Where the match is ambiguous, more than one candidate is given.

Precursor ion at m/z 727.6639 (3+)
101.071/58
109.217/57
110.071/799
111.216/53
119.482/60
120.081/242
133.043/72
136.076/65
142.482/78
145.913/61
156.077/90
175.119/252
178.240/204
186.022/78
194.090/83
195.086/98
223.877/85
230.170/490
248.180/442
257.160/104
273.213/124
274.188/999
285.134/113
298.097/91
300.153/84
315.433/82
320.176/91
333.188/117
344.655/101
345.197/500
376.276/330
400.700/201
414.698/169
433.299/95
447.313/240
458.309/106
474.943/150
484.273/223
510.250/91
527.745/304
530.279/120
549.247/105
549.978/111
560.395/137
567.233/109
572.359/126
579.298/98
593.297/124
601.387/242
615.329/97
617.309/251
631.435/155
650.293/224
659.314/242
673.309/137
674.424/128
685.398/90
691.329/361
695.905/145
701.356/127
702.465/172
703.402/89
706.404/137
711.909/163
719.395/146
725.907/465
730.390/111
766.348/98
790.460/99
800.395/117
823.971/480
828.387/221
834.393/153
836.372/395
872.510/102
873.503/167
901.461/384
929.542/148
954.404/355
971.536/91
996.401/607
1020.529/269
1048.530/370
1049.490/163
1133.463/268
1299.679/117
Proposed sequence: [+229.1629]-N[+0.9840]ANSLGGGFHC[+57.0215]WTC[+57.0215]DVR
P(correct): 98%
Lower-ranked matches: none
Molecular formula: C89[13C]4H138N27[15N]O29S2 | Monoisotopic mass: 2179.9730 Da | Protein: Glycine amidinotransferase (GATM, A0ABI8A4C5) | Observed mass: 2179.970 Da | Order not fixed by the main ion series: A2-N3, C14-D15
Labelled peaks:
274.19: y2
110.07: H immonium
996.40: y7
345.20: b1
230.17: tag ion
836.37: y6
901.46: b8
1048.53: b9
954.40: b15++
1020.53: a9
1133.46: y8
175.12: y1
617.31: b4
120.08: F immonium
650.29: y5
673.31: b11++
593.30: b10++
530.28: b3
730.39: b5
567.23: y8++
549.25: y4
257.16: y2-NH3
766.35: b12++
133.04: C(cam) immonium

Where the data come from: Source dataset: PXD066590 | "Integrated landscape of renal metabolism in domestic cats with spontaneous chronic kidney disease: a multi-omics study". Source organism: Felis catus. Recorded for this sample: material: kidney medulla. Digestion: trypsin. These spectra were measured on Orbitrap Fusion Lumos.